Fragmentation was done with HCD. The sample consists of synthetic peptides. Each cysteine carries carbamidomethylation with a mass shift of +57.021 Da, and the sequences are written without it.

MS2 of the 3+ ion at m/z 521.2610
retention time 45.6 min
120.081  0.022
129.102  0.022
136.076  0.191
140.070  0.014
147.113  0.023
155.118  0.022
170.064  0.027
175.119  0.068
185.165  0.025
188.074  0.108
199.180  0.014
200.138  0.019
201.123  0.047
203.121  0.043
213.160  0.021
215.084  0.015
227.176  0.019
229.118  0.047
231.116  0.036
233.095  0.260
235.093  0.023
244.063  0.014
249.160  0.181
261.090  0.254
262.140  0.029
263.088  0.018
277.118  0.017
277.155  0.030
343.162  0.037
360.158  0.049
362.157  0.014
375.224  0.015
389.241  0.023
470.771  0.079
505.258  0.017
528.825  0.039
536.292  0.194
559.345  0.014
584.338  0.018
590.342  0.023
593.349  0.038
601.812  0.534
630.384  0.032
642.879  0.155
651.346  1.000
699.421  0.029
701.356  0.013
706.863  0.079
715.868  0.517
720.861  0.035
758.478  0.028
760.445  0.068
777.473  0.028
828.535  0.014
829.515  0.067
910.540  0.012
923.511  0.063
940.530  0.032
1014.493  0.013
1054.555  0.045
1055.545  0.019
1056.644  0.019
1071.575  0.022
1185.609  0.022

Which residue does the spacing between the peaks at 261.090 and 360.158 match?
It works out to 99.068, which fits valine (V) (residue mass 99.068).

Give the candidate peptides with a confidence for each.
1) MEVMMYGLYRLR [secure]

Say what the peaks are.
136.076 -> imm(Y); 175.119 -> y1; 201.123 -> int(EV-28); 203.121 -> int(VM-28); 229.118 -> int(EV); 231.116 -> int(VM); 233.095 -> a2; 235.093 -> int(MM-28); 261.090 -> b2; 263.088 -> int(MM); 360.158 -> b3; 362.157 -> int(VMM); 389.241 -> y6^2; 470.771 -> y7^2; 536.292 -> y8^2; 590.342 -> y4-17; 601.812 -> y9^2; 651.346 -> y10^2; 706.863 -> y11-18^2; 715.868 -> y11^2; 760.445 -> y6-17; 777.473 -> y6; 923.511 -> y7-17; 940.530 -> y7; 1054.555 -> y8-17; 1071.575 -> y8
Likely also present: YIVENIAKAALLDK, charge 3, m/z 520.97; its peaks: 147.113 -> y1; 262.140 -> y2; 277.155 -> b2; 375.224 -> y3; 559.345 -> y5; 630.384 -> y6; 758.478 -> y7; 829.515 -> y8; 1056.644 -> y10